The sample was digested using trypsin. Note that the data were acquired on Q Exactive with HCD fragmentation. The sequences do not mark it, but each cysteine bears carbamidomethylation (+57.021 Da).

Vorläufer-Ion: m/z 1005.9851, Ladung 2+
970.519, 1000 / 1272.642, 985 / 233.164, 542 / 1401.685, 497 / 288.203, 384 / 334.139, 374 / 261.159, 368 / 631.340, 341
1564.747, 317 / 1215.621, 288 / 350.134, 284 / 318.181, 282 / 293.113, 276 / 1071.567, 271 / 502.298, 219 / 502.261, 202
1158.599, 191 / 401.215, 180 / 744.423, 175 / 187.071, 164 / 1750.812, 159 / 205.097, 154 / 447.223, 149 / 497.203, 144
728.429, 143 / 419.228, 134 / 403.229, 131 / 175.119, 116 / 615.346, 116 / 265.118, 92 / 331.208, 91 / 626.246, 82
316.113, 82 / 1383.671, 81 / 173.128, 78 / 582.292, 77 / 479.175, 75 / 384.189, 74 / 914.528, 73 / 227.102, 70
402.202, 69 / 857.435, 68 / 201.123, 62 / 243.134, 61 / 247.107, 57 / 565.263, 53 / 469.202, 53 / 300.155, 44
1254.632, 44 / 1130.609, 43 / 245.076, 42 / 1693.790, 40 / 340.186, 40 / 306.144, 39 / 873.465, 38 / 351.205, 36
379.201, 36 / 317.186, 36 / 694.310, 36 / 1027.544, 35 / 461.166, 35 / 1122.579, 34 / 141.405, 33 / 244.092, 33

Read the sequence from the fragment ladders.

The 2+ precursor ion, m/z 1005.9851, has neutral mass 2009.956 Da.

y ions, from the C-terminus, starting at water plus a proton (19.018):
y2 288.203: +269.185 = a gap that could be L/I + R
y3 403.229: +115.026 = D
y4 502.298: +99.069 = V
y5 631.340: +129.042 = E
y6 744.423: +113.083 = L/I
y7 873.465: +129.042 = E
y8 970.519: +97.054 = P
y9 1071.567: +101.048 = T
y10 1158.599: +87.032 = S
y11 1215.621: +57.022 = G
y12 1272.642: +57.021 = G
y13 1401.685: +129.043 = E
y14 1564.747: +163.062 = Y
y15 1693.790: +129.043 = E
y16 1750.812: +57.022 = G
Intact peptide (MH+) less the final y ion: 260.15 = a gap that could be F + L/I

b-ion series, N-terminus onward, starting at 1.007 (a proton):
b2 261.159: +260.152 = a gap that could be F + L/I
b3 318.181: +57.022 = G
b4 447.223: +129.042 = E

From these steps alone: <gap 260.152>GEYEGGSTPELEVD<gap 269.185>. L stands for leucine or isoleucine, which have the same mass.

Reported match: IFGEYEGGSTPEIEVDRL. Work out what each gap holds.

IF weighs 260.152, for the gap of 260.152.
RL weighs 269.185, for the gap of 269.185.
Calculated mass 2009.958 Da; observed 2009.956 Da.

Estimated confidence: firm, 99%
Peak assignments: 288.203 [y2], 403.229 [y3], 502.298 [y4], 631.340 [y5], 744.423 [y6], 873.465 [y7], 970.519 [y8], 1071.567 [y9], 1158.599 [y10], 1215.621 [y11], 1272.642 [y12], 1401.685 [y13], 1564.747 [y14], 1693.790 [y15], 1750.812 [y16], 261.159 [b2], 318.181 [b3], 447.223 [b4], 1254.632 [y12-H2O], 1383.671 [y13-H2O], 233.164 [a2], 419.228 [a4], 187.071 [int GE], 205.097 [int FG], 227.102 [int PE], 243.134 [int EI], 244.092 [int EGG], 265.118 [int EY-CO], 293.113 [int EY], 334.139 [int FGE], 340.186 [int PEI], 350.134 [int GEY], 479.175 [int GEYE], 497.203 [int FGEY]